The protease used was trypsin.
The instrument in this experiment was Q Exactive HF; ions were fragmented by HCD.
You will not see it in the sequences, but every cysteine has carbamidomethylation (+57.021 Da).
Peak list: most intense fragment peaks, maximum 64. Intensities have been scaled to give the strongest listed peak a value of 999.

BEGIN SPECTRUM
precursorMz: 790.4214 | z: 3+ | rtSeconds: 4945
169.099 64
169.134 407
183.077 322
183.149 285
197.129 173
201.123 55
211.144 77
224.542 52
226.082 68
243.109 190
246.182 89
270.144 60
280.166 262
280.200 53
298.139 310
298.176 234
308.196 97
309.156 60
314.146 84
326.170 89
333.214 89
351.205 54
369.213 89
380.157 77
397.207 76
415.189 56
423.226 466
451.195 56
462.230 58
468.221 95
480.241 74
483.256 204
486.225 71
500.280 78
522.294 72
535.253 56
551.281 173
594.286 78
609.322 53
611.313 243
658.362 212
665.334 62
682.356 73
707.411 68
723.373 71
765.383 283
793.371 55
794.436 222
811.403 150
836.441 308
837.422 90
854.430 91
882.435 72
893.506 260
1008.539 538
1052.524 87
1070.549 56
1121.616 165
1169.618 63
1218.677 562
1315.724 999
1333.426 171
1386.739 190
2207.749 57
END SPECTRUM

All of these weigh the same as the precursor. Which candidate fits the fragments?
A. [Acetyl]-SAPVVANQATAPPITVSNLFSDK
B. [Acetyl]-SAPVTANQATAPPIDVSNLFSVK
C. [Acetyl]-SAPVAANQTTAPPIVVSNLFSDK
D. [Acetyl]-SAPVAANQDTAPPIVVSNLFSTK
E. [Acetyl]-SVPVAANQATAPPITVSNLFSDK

B, which is [Acetyl]-SAPVTANQATAPPIDVSNLFSVK. Matches (b and y ions) = 5 for A, 15 for B, 11 for C, 3 for D and 4 for E.

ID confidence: confident
Fragment ions: 169.099: internal AP; 169.134: internal PV-CO; 183.077: b2-H2O+; 183.149: internal PI-CO; 197.129: internal PV; 201.123: internal VT; 211.144: internal PI; 243.109: internal NQ; 246.182: y2+; 270.144: a3+; 280.166: internal PVT-H2O; 298.139: b3+; 298.176: internal PVT; 308.196: internal PPI; 314.146: internal ANQ; 326.170: internal PID; 333.214: y3+; 369.213: a4+; 397.207: b4+; 423.226: internal PPID; 480.241: b5-H2O+; 483.256: internal PVTAN; 522.294: internal PPIDV; 551.281: b6-H2O+; 609.322: internal PPIDVS; 611.313: internal PVTANQ; 658.362: y12++; 665.334: b7-H2O+; 707.411: y6+; 793.371: b8-H2O+; 794.436: y7+; 811.403: b8+; 854.430: a9+; 882.435: b9+; 893.506: y8+; 1008.539: y9+; 1121.616: y10+; 1218.677: y11+; 1315.724: y12+; 1386.739: y13+